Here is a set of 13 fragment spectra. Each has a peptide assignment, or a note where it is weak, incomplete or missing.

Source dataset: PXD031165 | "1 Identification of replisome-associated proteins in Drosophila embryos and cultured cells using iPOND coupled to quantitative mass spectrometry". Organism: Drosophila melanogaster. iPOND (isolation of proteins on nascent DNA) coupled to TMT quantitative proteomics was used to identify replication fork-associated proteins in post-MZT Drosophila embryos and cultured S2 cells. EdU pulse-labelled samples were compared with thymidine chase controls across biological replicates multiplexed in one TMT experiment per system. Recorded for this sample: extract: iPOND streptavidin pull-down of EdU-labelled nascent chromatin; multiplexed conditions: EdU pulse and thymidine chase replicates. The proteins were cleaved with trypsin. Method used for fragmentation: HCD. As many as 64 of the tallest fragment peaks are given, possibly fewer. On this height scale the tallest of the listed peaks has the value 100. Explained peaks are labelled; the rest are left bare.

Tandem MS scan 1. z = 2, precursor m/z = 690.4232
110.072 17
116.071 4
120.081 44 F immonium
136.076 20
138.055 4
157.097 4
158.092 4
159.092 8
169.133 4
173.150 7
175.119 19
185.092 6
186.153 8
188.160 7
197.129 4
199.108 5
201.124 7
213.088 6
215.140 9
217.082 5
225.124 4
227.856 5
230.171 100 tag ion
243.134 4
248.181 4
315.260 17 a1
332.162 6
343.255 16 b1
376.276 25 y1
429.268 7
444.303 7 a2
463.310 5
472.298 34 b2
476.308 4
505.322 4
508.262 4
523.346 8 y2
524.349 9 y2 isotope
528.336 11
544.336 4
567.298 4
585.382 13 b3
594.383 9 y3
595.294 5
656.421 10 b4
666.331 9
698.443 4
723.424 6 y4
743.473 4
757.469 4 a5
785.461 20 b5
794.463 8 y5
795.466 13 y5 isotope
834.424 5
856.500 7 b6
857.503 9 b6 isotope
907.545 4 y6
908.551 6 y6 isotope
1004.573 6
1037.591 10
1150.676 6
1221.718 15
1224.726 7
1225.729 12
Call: [TMT6plex]-LEIAEAFK[TMT6plex] with an M+1 precursor
Est. probability: 99%
Competing matches: -
Chemical formula: C59[13C]8H109N11[15N]2O17; Bonds covered: 7 of 7; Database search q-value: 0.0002

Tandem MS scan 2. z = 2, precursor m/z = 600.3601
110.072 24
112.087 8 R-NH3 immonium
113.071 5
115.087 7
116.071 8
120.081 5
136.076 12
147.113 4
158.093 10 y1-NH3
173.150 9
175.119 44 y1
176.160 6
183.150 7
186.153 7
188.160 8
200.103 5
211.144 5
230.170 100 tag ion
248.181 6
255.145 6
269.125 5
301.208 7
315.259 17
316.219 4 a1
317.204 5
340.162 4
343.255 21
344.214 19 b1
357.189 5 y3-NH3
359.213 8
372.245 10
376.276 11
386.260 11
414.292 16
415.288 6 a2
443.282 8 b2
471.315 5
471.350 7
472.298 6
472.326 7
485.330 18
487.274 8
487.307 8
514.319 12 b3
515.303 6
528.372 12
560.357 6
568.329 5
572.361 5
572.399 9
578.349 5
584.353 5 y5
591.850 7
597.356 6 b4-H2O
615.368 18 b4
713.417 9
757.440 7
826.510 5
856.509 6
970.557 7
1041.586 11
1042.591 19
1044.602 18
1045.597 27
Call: [TMT6plex]-NVATPIAQR with an M+1 precursor
Est. probability: 99%
Competing matches: -
Chemical formula: C49[13C]4H92N15[15N]O15; Bonds covered: 5 of 8; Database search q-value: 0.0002

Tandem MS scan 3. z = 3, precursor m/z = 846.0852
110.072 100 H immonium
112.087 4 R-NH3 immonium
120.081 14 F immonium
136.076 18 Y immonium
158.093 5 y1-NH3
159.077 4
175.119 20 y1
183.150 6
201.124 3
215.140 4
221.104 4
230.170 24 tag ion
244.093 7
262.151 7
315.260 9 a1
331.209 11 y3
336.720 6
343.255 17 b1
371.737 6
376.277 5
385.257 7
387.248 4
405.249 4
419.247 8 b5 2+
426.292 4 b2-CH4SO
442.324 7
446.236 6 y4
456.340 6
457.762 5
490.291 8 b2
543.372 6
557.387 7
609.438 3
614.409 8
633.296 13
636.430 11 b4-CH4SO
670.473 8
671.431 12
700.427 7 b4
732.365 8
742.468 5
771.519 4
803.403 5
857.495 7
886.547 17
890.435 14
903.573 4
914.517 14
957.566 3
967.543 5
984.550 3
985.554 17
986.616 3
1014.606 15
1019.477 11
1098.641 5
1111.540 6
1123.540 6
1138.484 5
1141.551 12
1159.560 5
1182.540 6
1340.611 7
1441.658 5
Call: [TMT6plex]-IM[Oxidation]PIHVEYGIGNEEFDDVGR with an M+1 precursor
Est. probability: 80%
Competing matches: other [20%]

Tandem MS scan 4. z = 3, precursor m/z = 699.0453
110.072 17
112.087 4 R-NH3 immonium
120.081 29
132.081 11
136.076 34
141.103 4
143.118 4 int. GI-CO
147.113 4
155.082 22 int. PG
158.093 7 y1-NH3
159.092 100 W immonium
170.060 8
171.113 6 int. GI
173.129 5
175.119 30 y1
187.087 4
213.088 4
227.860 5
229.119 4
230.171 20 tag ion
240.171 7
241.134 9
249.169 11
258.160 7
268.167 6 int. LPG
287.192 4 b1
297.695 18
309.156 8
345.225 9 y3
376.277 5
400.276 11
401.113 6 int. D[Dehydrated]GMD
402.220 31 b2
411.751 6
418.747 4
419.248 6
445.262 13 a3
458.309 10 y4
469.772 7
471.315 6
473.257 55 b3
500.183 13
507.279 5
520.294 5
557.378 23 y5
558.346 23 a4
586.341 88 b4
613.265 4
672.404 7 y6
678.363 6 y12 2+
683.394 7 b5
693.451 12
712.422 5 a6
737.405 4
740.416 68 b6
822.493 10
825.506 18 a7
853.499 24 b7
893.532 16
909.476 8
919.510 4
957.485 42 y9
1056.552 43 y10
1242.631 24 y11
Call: [TMT6plex]-GDALPGIWVD[Dehydrated]GMDVLAVR
Est. probability: 80%
Competing matches: other [20%]

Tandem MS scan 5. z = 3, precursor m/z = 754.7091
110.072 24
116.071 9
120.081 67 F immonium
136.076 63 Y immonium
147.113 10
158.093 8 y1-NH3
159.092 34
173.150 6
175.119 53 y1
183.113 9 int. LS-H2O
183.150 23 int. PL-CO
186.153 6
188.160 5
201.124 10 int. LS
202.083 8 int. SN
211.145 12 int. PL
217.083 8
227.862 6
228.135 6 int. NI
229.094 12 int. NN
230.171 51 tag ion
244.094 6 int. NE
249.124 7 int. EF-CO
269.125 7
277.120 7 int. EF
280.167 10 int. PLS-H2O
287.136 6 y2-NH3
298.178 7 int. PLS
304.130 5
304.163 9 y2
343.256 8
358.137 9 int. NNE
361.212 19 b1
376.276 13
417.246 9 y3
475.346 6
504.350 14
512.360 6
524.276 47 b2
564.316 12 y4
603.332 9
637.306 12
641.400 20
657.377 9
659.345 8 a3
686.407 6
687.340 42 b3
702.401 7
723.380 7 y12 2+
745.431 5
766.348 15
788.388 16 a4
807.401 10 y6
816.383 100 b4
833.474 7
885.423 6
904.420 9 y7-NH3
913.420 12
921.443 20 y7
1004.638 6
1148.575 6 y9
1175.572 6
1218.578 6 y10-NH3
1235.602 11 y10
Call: [TMT6plex]-MYYEPLSNINNEFIER with an M+1 precursor
Est. probability: 99%
Competing matches: -
Chemical formula: C99[13C]4H154N23[15N]O31S; Bonds covered: 12 of 15; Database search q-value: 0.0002

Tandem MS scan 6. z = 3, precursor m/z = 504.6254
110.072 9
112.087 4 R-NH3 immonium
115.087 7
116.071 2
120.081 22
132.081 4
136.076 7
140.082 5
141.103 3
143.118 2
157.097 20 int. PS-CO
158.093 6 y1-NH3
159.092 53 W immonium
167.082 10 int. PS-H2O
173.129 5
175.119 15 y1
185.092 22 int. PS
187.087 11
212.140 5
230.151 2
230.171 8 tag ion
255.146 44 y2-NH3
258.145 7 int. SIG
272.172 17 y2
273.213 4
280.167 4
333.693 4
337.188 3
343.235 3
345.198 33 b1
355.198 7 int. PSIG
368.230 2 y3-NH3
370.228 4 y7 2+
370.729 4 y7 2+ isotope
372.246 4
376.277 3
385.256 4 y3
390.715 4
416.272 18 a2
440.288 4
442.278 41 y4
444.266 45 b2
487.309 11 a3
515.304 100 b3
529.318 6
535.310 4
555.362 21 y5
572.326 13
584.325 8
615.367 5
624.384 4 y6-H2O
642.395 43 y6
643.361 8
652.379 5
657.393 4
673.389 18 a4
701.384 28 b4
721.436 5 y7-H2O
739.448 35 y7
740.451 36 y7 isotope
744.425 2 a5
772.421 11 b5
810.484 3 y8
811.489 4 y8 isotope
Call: [TMT6plex]-DVAWAPSIGLPR with an M+1 precursor
Est. probability: 99%
Competing matches: -
Chemical formula: C67[13C]4H112N17[15N]O18; Bonds covered: 11 of 11; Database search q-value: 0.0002

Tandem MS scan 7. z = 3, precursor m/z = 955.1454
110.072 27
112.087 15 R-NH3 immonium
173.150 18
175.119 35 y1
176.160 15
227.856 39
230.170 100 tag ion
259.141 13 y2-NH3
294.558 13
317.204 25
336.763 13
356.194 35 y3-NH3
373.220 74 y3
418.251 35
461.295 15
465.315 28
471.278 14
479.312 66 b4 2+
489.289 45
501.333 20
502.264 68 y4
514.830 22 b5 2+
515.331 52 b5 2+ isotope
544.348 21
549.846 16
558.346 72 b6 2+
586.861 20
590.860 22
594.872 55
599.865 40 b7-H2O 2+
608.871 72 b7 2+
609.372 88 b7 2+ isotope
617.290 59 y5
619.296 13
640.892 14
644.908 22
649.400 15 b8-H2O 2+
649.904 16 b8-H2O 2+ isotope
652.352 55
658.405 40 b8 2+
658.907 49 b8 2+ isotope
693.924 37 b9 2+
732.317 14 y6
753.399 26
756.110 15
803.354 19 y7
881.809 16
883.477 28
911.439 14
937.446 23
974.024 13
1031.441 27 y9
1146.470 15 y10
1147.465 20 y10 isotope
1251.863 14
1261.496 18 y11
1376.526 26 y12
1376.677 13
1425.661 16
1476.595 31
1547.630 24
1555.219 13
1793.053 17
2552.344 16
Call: [TMT6plex]-LK[TMT6plex]QEASTVAVDDDNNADDEPTR with an M+2 precursor
Est. probability: 99%
Competing matches: -
Chemical formula: C112[13C]8H195N31[15N]2O47; Bonds covered: 16 of 21; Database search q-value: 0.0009

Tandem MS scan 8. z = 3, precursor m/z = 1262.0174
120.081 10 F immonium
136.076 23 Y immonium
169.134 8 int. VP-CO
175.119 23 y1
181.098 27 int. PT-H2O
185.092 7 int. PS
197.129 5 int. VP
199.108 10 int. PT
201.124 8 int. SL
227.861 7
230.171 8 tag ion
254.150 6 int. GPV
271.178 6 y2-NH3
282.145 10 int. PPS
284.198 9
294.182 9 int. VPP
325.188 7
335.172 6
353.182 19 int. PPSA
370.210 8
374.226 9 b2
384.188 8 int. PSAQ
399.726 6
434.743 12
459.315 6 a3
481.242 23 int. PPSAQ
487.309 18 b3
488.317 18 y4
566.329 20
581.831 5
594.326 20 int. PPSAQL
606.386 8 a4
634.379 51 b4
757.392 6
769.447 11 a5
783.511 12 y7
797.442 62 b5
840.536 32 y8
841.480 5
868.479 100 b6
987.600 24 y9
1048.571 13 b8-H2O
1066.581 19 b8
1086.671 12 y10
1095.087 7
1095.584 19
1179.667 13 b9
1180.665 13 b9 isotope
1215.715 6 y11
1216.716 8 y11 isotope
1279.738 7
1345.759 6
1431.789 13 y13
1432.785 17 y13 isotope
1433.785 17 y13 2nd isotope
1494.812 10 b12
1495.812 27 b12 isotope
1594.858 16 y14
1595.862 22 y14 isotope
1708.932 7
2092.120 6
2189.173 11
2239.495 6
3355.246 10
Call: [TMT6plex]-GSLFYAPTIVTDVPPSAQLYSEEVFGPVVSIIR with an M+3 precursor
Est. probability: 90%
Competing matches: [TMT6plex]-GSLFYAPTIVTDVPPSAQ[Deamidated]LYSEEVFGPVVSIIR with an M+2 precursor [10%]
The 1 Da shift has two readings: isotope or deamidation.
Chemical formula: C174[13C]4H275N38[15N]O51; Bonds covered: 17 of 32; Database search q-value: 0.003

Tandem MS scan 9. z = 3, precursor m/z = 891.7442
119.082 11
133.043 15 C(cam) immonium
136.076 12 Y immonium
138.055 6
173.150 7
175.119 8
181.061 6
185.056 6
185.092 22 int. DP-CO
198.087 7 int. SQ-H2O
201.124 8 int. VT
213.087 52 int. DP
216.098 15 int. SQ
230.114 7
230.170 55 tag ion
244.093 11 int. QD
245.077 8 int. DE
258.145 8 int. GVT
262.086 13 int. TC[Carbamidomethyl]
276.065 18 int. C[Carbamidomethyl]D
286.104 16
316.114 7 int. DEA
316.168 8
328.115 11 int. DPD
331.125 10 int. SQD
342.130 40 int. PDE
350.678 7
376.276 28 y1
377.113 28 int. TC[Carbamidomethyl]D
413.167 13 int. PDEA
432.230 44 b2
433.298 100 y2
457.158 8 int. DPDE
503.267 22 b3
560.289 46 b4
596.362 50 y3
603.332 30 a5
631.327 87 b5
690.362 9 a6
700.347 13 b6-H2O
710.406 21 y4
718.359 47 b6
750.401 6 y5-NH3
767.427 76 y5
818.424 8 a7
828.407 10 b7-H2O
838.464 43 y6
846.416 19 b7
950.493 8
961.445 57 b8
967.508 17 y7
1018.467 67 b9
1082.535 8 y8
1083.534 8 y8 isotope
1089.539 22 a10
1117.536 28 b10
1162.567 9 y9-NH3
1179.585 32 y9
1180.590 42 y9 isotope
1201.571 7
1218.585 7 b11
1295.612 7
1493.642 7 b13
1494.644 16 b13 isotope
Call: [TMT6plex]-SDAGASQDGVTC[Carbamidomethyl]DPDEAGNYGK[TMT6plex] with an M+1 precursor
Est. probability: 99%
Competing matches: -
Chemical formula: C103[13C]8H172N28[15N]2O44S; Bonds covered: 19 of 21; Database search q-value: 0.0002

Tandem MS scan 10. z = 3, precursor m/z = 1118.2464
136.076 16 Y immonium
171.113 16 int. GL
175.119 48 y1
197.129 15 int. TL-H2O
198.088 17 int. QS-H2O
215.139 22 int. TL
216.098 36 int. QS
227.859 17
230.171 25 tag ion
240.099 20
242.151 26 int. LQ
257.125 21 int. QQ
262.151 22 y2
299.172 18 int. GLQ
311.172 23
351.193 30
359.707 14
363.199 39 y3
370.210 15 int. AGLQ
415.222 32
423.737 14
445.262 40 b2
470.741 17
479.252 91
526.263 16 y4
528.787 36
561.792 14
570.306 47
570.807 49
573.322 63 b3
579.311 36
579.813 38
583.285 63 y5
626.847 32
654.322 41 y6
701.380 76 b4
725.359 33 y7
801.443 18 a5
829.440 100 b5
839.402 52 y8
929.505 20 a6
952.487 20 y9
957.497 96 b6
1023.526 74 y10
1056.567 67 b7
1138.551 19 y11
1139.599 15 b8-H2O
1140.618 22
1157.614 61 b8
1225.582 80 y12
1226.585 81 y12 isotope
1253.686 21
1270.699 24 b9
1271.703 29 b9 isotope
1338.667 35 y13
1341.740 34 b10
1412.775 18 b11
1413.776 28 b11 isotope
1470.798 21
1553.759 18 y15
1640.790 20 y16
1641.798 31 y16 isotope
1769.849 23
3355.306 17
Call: [TMT6plex]-SQQQQQVTLAAGLQSSQISDALNAAGYTSR with an M+2 precursor
Est. probability: 99%
Competing matches: -
Chemical formula: C137[13C]4H233N42[15N]O51; Bonds covered: 25 of 29; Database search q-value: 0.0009

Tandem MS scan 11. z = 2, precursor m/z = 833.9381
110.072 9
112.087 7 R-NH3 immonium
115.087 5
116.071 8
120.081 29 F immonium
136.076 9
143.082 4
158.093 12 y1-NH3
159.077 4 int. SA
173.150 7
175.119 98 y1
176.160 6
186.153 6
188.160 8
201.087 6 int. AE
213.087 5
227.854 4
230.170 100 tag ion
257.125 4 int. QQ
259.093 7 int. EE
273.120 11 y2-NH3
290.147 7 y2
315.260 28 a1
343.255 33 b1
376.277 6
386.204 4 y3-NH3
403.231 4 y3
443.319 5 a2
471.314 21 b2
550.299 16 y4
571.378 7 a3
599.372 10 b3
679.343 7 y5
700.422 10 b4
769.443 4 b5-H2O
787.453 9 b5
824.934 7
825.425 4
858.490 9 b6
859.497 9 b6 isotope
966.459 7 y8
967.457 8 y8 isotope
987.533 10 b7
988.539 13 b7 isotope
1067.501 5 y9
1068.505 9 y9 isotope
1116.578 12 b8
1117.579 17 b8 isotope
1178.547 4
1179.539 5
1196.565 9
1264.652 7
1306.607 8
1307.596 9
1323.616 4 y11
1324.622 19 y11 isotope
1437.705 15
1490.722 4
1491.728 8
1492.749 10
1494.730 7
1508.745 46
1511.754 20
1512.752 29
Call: [TMT6plex]-LQQTSAEEFLDR with an M+1 precursor
Est. probability: 99%
Competing matches: -
Chemical formula: C69[13C]4H117N18[15N]O25; Bonds covered: 11 of 11; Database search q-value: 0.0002

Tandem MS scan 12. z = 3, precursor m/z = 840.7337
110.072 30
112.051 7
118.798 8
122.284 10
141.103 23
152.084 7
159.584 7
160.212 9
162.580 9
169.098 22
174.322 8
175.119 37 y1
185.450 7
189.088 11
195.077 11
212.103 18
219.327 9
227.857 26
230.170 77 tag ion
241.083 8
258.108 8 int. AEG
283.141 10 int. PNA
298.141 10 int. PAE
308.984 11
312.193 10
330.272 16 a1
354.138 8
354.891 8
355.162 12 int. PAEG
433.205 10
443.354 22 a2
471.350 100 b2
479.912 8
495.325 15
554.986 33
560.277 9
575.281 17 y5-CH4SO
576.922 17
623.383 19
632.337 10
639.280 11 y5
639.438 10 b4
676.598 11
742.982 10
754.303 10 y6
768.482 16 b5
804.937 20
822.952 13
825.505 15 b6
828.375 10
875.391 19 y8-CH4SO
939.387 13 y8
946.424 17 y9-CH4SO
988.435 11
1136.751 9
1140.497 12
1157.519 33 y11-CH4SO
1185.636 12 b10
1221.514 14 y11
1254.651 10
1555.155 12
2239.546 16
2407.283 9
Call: K[TMT6plex]LPAEGSTGDNPNANADEM[Oxidation]TSR
Est. probability: 90%
Competing matches: -
Chemical formula: C98[13C]4H167N30[15N]O41S; Error: +1.3 ppm; Bonds covered: 10 of 21; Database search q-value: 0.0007

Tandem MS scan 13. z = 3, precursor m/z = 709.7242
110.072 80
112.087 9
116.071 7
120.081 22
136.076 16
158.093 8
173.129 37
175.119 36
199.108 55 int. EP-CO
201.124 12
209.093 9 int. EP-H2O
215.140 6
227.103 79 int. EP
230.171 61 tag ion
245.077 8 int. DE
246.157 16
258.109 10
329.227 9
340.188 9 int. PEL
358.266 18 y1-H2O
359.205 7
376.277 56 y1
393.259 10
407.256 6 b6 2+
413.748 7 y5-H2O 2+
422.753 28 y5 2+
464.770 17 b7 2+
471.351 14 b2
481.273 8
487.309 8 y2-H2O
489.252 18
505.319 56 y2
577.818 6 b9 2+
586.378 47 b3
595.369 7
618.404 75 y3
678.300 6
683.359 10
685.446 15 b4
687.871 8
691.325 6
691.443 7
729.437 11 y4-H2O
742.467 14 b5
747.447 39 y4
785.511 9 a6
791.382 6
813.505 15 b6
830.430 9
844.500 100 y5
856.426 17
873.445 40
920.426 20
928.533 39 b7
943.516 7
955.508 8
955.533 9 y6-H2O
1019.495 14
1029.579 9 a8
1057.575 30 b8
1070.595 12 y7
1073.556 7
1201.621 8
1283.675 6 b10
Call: K[TMT6plex]LDVGADEPEPELEK[TMT6plex]
Est. probability: 98%
Competing matches: -
Chemical formula: C88[13C]8H157N19[15N]2O32; Error: -0.2 ppm; Bonds covered: 13 of 14; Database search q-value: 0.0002